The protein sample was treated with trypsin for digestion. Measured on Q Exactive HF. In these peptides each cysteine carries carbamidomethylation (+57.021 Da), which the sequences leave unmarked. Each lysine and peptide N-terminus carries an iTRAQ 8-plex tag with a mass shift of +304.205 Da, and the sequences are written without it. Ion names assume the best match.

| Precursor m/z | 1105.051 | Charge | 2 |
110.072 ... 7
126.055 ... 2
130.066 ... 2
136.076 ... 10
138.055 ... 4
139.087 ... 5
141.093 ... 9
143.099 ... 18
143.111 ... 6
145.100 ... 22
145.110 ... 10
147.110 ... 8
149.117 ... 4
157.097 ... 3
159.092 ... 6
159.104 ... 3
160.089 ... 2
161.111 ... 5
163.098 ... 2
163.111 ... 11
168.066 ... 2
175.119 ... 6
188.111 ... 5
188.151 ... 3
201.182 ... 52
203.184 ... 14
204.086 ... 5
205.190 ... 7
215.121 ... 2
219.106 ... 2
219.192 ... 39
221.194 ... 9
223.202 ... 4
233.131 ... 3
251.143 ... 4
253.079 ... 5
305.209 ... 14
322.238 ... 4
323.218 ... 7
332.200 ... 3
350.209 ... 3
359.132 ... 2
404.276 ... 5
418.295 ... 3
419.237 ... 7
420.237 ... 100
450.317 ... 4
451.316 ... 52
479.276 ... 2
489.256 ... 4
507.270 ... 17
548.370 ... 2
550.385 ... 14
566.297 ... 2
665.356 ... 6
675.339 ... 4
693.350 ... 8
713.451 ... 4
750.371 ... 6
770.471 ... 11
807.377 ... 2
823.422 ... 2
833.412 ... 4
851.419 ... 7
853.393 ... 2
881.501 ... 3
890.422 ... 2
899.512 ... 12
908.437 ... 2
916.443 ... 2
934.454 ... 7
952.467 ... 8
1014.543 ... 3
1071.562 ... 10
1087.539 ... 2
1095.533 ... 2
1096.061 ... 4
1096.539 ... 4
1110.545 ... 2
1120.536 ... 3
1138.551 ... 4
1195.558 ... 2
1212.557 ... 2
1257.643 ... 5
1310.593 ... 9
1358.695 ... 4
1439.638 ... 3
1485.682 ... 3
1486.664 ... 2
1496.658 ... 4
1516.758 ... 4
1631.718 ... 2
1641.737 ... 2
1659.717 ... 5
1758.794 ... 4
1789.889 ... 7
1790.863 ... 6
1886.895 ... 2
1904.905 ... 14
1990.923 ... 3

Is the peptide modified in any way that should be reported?
Yes, report deamidation on N1.

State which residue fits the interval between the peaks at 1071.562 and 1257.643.
Between the peaks lies a gap of 186.081, matching tryptophan (W), for which the residue mass is 186.079.

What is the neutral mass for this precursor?
(m/z − 1.00728) × 2 = 2208.087 Da.

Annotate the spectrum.
451.316 [y1] | 550.385 [y2] | 713.451 [y3] | 770.471 [y4] | 899.512 [y5] | 1014.543 [y6] | 1071.562 [y7] | 1257.643 [y8] | 1358.695 [y9] | 1516.758 [y11] | 1789.889 [y13] | 420.237 [b1] | 507.270 [b2] | 693.350 [b3] | 750.371 [b4] | 851.419 [b5] | 952.467 [b6] | 1138.551 [b7] | 1195.558 [b8] | 1310.593 [b9] | 1439.638 [b10] | 1496.658 [b11] | 1659.717 [b12] | 1758.794 [b13] | 881.501 [y5-H2O] | 489.256 [b2-H2O] | 675.339 [b3-H2O] | 833.412 [b5-H2O] | 934.454 [b6-H2O] | 1120.536 [b7-H2O] | 479.276 [a2] | 665.356 [a3] | 823.422 [a5] | 1110.545 [a7] | 1631.718 [a12] | 1096.061 [parent-H2O++] | 1096.539 [parent-NH3++] | 359.132 [int(WGD)] | 136.076 [imm(Y)] | 159.092 [imm(W)]

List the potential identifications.
N(deam)SWGTTWGDEGYVK
Certainty: 0.99

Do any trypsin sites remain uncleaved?
Missed cleavages: none.

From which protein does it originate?
Cathepsin L (C7M84_020038, A0A423SD78), residues 356 to 369.

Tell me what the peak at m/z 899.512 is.
m/z 899.512 corresponds to y5, i.e. the last 5 residues (EGYVK), charge 1+.